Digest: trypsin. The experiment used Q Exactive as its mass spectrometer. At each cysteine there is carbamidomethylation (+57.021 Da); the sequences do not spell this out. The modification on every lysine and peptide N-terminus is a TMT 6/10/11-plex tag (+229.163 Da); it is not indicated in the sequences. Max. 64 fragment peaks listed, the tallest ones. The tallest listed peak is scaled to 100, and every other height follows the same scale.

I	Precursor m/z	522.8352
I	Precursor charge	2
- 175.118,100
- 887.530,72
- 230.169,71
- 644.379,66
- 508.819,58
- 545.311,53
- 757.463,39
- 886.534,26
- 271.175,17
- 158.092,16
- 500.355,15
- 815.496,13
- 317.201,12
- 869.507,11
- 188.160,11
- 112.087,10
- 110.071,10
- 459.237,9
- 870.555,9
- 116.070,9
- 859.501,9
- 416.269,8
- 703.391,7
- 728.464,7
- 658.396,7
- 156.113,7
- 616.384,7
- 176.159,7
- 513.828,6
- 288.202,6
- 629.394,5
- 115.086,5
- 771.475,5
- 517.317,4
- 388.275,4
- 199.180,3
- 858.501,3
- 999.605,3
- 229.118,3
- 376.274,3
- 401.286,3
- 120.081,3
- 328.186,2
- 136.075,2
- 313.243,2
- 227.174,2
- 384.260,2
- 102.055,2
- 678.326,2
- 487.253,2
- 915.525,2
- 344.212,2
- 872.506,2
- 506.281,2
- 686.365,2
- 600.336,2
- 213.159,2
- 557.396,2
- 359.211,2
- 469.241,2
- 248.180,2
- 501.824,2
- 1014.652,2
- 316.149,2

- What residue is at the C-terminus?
  R, arginine.

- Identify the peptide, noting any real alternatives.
  1) SVEVILR [0.99]

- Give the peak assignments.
  Imm-E = 102.055; Imm-R-NH3 = 112.087; y1-NH3 = 158.092; y1 = 175.118; internal IL-CO = 199.180; internal VI = 213.159; internal IL = 227.174; internal VE = 229.118; cleaved tag = 230.169; y2-NH3 = 271.175; y2 = 288.202; b1 = 317.201; internal VEV = 328.186; y3-NH3 = 384.260; a2 = 388.275; y3 = 401.286; b2 = 416.269; y4 = 500.355; parent-H2O^2 = 513.828; a3 = 517.317; b3 = 545.311; a4 = 616.384; y5 = 629.394; b4 = 644.379; y6 = 728.464; b5 = 757.463

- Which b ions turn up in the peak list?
  b1, b2, b3, b4 and b5.

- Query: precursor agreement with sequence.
  The theoretical value, m/z 522.8344, yields a relative error of +1.6 ppm.

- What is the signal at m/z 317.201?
  Ion b1 is the peak at m/z 317.201: the first residue (S), charge 1+.